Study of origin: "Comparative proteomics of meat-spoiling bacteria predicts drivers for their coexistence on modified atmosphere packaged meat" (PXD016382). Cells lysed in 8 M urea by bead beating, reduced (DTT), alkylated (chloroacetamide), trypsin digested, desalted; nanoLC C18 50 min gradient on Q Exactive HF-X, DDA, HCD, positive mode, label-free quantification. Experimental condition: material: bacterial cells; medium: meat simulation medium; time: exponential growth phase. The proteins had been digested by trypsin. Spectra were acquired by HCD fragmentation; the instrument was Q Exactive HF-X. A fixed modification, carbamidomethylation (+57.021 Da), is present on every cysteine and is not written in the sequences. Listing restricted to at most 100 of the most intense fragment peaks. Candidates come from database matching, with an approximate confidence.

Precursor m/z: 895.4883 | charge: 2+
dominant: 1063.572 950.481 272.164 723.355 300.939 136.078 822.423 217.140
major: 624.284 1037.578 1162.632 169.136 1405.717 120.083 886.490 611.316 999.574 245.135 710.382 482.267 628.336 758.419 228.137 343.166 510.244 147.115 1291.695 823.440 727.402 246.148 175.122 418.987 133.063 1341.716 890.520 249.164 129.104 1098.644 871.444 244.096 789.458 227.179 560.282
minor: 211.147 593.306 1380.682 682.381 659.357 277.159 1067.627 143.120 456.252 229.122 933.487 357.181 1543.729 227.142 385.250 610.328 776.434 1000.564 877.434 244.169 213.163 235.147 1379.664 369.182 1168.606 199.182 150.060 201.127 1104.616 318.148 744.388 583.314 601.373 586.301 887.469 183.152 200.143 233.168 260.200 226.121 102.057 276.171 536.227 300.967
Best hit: TGLLNEVLQVVNSM(ox)TR
Estimated probability: 99%
Backbone bonds with an ion: 12 of 15
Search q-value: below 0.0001
Precursor neutral mass: 1788.962 Da
Assignments: 102.06: imm(E), 175.12: y1, 199.18: internal LL-CO, 200.14: internal LN-CO, 201.13: internal EV-CO, 213.16: internal VL, 227.18: internal LL, 228.14: internal LN, 229.12: internal EV, 244.10: internal NE, 244.17: a3, 272.16: b3, 276.17: y2, 343.17: internal NEV, 357.18: internal LNE, 385.25: b4, 456.25: internal LNEV, 482.27: b5-NH3, 510.24: y4, 560.28: y5-CH4SO, 610.33: b6-H2O, 611.32: b6-NH3, 624.28: y5, 628.34: b6, 659.36: y6-CH4SO, 710.38: b7-NH3, 723.36: y6, 727.40: b7, 822.42: y7, 886.49: parent-H2O++, 950.48: y8, 999.57: y9-CH4SO, 1063.57: y9, 1067.63: b10, 1098.64: y10-CH4SO, 1162.63: y10, 1291.70: y11, 1405.72: y12